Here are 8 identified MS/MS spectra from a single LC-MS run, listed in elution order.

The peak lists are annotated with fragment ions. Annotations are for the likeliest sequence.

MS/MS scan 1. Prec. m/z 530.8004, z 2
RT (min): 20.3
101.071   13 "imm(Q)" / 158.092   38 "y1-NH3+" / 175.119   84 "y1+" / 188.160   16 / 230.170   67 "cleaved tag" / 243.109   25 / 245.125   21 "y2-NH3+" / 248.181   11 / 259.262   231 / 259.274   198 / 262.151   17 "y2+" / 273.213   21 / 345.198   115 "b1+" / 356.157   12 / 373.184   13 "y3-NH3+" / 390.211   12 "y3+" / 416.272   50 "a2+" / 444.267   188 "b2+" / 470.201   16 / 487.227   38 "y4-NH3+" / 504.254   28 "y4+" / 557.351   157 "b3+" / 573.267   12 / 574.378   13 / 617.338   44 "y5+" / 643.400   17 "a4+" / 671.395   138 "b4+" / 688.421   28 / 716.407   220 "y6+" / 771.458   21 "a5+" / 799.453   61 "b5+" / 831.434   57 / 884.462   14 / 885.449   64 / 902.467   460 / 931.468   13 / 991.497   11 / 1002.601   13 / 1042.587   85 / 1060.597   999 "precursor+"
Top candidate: [TMT6plex]-DVINQSR (prob. 0.99)
Chemical formula: C41[13C]4H78N13[15N]O15
Error: -1.2 ppm
Measured neutral mass: 1059.586 Da

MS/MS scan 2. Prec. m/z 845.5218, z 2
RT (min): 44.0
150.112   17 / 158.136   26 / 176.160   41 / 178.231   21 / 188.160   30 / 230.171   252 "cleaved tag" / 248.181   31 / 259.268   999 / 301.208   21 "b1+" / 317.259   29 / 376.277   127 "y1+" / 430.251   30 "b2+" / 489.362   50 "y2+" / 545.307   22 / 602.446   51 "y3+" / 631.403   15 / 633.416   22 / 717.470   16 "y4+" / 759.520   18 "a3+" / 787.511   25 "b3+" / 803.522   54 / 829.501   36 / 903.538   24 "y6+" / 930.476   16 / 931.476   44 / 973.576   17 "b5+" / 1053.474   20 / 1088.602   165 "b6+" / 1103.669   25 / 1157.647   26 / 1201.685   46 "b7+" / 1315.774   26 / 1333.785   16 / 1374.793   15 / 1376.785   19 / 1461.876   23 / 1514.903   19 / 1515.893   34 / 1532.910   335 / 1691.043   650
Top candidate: [TMT6plex]-AEK[TMT6plex]GEDILK[TMT6plex] (prob. 0.99)
Chemical formula: C67[13C]12H135N14[15N]3O22
Error: +0.5 ppm
Measured neutral mass: 1689.029 Da

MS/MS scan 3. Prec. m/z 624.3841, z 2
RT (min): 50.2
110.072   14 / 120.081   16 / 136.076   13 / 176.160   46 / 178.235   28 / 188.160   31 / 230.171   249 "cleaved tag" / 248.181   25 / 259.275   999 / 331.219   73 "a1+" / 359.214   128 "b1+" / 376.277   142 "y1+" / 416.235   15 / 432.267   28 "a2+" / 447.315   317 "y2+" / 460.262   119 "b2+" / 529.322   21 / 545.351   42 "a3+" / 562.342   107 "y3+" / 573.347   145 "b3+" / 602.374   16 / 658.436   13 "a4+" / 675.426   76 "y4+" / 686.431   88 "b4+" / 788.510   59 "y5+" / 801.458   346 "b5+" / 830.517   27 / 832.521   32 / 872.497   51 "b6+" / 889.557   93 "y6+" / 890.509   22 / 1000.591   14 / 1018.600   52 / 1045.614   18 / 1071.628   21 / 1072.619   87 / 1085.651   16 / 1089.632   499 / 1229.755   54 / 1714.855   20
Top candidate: [TMT6plex]-ETLLDAK[TMT6plex] (prob. 0.99)
Chemical formula: C50[13C]8H100N10[15N]2O17
Error: -0.2 ppm
Measured neutral mass: 1246.754 Da

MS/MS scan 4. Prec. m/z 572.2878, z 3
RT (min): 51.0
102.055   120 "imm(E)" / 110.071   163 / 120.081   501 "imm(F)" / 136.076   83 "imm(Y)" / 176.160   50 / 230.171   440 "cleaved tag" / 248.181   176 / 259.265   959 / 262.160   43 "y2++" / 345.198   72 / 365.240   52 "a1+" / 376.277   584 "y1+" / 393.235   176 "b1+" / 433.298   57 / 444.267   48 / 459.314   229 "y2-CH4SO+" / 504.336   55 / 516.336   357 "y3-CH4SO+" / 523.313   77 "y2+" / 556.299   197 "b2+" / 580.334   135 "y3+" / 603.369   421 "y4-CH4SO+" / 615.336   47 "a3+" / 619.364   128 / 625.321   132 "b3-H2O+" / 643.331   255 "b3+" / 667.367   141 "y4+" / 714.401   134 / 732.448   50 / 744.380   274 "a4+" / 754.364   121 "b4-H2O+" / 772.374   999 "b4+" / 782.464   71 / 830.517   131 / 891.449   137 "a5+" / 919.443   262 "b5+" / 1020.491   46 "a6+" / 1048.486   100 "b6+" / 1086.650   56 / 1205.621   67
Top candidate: [TMT6plex]-YYSEFESGM[Oxidation]K[TMT6plex] (prob. 0.90)
Chemical formula: C72[13C]8H117N13[15N]2O24S
Error: +5.2 ppm
Measured neutral mass: 1713.842 Da

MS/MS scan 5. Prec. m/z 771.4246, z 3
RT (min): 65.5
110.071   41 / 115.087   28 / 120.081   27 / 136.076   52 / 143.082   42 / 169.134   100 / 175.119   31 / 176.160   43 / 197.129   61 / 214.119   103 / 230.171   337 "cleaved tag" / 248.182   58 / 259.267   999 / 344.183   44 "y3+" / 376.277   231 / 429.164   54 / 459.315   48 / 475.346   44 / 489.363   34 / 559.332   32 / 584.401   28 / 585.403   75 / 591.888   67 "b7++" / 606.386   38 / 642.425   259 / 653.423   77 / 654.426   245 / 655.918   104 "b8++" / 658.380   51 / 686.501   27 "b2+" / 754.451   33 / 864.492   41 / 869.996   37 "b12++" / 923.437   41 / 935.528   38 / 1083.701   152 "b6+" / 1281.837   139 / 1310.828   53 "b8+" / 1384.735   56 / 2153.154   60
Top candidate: [TMT6plex]-VK[TMT6plex]PVSNVQPTDDMVPVE (prob. 0.90)
Chemical formula: C96[13C]8H172N22[15N]2O32S
Error: +0.9 ppm
Measured neutral mass: 2311.252 Da

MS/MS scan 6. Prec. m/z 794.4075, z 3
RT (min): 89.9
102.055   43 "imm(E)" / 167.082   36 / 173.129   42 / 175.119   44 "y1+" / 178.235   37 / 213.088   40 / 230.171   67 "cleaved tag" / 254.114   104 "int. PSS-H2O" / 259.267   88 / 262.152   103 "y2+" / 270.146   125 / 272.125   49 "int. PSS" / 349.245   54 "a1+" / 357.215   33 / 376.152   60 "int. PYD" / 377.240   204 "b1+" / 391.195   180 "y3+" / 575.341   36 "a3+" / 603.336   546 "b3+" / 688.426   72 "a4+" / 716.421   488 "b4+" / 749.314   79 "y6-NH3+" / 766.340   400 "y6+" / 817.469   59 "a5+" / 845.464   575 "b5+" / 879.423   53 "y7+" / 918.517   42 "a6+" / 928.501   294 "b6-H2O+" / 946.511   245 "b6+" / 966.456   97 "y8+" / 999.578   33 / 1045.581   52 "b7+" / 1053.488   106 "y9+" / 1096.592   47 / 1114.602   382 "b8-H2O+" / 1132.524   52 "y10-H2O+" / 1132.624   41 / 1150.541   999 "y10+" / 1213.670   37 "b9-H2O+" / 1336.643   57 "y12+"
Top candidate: [TMT6plex]-FPEIETVSVPSSLPYDESR (prob. 0.99)
Chemical formula: C104[13C]4H166N23[15N]O36
Error: +0.2 ppm
Measured neutral mass: 2380.201 Da

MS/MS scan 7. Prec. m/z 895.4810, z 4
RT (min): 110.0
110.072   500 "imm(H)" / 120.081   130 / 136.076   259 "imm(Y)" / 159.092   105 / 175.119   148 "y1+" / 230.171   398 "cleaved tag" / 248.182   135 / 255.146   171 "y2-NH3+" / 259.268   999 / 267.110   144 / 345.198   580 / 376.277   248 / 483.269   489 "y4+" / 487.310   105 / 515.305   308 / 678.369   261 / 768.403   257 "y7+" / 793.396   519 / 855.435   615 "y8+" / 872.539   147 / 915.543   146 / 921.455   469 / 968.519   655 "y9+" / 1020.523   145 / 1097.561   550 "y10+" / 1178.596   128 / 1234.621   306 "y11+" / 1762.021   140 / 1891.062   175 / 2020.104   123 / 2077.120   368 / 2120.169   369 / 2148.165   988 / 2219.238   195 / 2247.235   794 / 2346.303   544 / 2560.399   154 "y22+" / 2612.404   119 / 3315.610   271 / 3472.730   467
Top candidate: [TMT6plex]-NGLYDQVTGILK[TMT6plex]EEGAVVHELSGVEPNPR (prob. 0.90)
Chemical formula: C152[13C]8H258N40[15N]2O50
Error: -5.5 ppm
Measured neutral mass: 3577.895 Da

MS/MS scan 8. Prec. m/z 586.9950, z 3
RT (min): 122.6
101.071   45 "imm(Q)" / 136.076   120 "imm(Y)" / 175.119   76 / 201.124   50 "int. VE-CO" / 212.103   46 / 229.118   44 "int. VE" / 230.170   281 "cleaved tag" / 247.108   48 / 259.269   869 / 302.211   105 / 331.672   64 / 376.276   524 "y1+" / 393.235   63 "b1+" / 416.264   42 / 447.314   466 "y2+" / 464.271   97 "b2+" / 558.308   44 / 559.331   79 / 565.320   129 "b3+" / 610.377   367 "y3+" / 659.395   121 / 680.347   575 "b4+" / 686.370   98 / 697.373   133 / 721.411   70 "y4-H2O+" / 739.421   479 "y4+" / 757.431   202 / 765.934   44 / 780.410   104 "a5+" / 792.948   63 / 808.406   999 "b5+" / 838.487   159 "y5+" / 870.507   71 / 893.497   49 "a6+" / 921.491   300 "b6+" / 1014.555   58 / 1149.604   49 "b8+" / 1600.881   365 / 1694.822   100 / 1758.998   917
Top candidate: [TMT6plex]-YATDQIVEYAK[TMT6plex] (prob. 0.99)
Chemical formula: C75[13C]8H129N15[15N]2O24
Error: +1.5 ppm
Measured neutral mass: 1757.963 Da

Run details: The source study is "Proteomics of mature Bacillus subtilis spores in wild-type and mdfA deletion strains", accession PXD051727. Sample species: Bacillus subtilis PY79. The sample: strain: PY79; material: mature spores; extract: high pH reversed-phase peptide fraction; fraction: 3. Proteolysis was carried out with trypsin. Spectrometer: Orbitrap Fusion.